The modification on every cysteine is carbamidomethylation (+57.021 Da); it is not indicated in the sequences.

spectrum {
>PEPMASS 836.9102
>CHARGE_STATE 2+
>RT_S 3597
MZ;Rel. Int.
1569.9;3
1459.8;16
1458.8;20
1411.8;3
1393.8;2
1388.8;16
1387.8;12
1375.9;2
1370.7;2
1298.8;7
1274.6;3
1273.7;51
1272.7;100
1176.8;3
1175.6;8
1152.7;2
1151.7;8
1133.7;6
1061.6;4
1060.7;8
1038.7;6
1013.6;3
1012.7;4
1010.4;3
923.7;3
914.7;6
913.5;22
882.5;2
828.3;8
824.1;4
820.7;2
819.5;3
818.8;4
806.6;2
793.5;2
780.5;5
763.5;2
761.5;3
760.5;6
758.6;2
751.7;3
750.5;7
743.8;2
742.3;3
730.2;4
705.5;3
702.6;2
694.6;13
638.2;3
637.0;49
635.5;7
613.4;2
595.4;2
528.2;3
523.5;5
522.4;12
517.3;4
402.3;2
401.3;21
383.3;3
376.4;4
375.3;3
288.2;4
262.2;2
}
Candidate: LTADPDFYDIFIDK (confidence 99%)
Modified residues: none | Formula: C79H113N15O25 | Mass error: +1.6 ppm | Explained intensity: 81% | Bonds covered: 12 of 13 | Source protein: Inosineuridine preferring nucleoside hydrolase family protein (ACA1_101060, L8GG65) | Residues: 320-333 | Organism: Acanthamoeba castellanii | Specificity: one end was not made by the enzyme
Annotation:
- y2+, 262.2
- y3+, 375.3
- b4-H2O+, 383.3
- b4+, 401.3
- b4+ 13C, 402.3
- y4+, 522.4
- y4+ 13C, 523.5
- b6-H2O+, 595.4
- b6+, 613.4
- y5+, 635.5
- y10++, 637.0
- y11++, 694.6
- y12++, 730.2
- y6+, 750.5
- y6+ 13C, 751.7
- b7+, 760.5
- b7+ 13C, 761.5
- y13++, 780.5
- y7+, 913.5
- y7+ 13C, 914.7
- y8+, 1060.7
- y8+ 13C, 1061.6
- b10-H2O+, 1133.7
- b10+, 1151.7
- b10+ 13C, 1152.7
- y9+, 1175.6
- y9+ 13C, 1176.8
- y10+, 1272.7
- y10+ 13C, 1273.7
- b11+, 1298.8
- y11-NH3+, 1370.7
- y11+, 1387.8
- b12-H2O+, 1393.8
- b12+, 1411.8
- y12+, 1458.8
- y12+ 13C, 1459.8

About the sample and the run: The sample comes from Acanthamoeba castellanii. Sample conditions: strain: ATCC 30010; material: extracellular vesicles from culture supernatant; medium: PYG medium (proteose peptone yeast extract glucose); extract: exosome-like vesicle protein, trypsin digest, desalted. Cleavage enzyme: trypsin. Setup: LTQ Orbitrap, CID. Expect fragment mass errors of up to 0.5 m/z.